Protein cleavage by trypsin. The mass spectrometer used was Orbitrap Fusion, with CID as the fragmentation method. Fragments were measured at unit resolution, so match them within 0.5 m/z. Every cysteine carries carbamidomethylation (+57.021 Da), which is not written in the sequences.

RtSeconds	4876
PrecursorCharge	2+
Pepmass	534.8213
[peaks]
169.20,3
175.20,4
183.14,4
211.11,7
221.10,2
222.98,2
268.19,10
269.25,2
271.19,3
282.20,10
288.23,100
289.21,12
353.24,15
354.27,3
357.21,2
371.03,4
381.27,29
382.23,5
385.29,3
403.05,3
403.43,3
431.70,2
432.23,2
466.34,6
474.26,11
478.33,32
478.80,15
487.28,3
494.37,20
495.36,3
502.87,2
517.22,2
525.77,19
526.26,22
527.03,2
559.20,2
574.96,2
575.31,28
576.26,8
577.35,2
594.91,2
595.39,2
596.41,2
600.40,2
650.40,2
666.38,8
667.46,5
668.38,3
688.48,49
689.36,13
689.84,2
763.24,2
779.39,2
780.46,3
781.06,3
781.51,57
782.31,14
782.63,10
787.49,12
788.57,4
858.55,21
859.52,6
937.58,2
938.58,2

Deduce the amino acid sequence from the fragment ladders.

With m/z 534.8213 and charge 2+, the precursor has a neutral mass of 1067.628 Da.

y series read C-terminus first; origin at water plus a proton (19.018):
y1 175.20: +156.18 = R
y2 288.23: +113.03 = L/I
y? 474.26: +186.03 = a gap that may be W, or A + D, or E + G, or S + V (this step gives no order)
y? 575.31: +101.05 = T
y? 688.48: +113.17 = L/I
y? 787.49: +99.01 = V
y? 858.55: +71.06 = A
Going from the last y ion to the whole peptide (MH+): 210.09 = a gap that may be L/I + P (this step gives no order)

b ions, from the N-terminus, starting at a proton (1.007):
b2 211.11: +210.10 = a gap that may be L/I + P (this step gives no order)
b3 282.20: +71.09 = A
b4 381.27: +99.07 = V
b5 494.37: +113.10 = L/I
b6 595.39: +101.02 = T
b7 666.38: +70.99 = A
b8 781.51: +115.13 = D
The gap from the last b ion to the whole peptide (MH+, less water) is 269.11, which corresponds to a gap that may be L/I + R (this step gives no order)

Reading, N- to C-terminus: {210.10}AVLTADLR (unresolved stretches are given as masses). Read L as L or I.

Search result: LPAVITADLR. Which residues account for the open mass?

LP weighs 210.137, for the gap of 210.10.
Its calculated mass is 1067.634 Da, and the precursor gives 1067.628.

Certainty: 99%
Fragment assignments: 288.23 -> y2, 781.51 -> b8, 688.48 -> y6, 478.33 -> y9^2+, 381.27 -> b4, 575.31 -> y5, 858.55 -> y8, 494.37 -> b5, 525.77 -> p-18^2+, 353.24 -> a4, 782.31 -> b8 M+1, 689.36 -> y6 M+1, 787.49 -> y7, 474.26 -> y4, 282.20 -> b3, 666.38 -> b7, 576.26 -> y5 M+1, 211.11 -> b2, 466.34 -> a5, 859.52 -> y8 M+1, 382.23 -> b4 M+1, 183.14 -> a2, 788.57 -> y7 M+1, 175.20 -> y1, 495.36 -> b5 M+1, 271.19 -> y2-17, 595.39 -> b6, 937.58 -> y9-18